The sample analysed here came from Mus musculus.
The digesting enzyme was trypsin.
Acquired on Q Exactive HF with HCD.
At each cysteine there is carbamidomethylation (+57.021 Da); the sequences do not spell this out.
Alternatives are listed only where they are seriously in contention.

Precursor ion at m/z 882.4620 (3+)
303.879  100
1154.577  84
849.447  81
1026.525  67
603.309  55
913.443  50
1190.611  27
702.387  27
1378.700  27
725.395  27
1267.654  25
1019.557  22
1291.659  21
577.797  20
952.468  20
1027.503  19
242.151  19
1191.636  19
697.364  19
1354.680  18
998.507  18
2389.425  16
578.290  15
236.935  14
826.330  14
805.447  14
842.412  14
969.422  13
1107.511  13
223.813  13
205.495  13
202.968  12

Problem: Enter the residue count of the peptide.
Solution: Residue count: 24.

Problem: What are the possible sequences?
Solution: TLNRPDSELQLSTGNGLFVNNDLK, 90%

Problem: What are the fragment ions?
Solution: 603.309: y5 | 702.387: y6 | 849.447: y7 | 1019.557: y9 | 1190.611: y11 | 1291.659: y12 | 1378.700: y13 | 697.364: b6 | 913.443: b8 | 1026.525: b9 | 1154.577: b10 | 577.797: b10^2+ | 1267.654: b11 | 1354.680: b12 | 842.412: b16^2+ | 242.151: LQ internal

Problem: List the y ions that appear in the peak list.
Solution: y5, y6, y7, y9, y11, y12 and y13.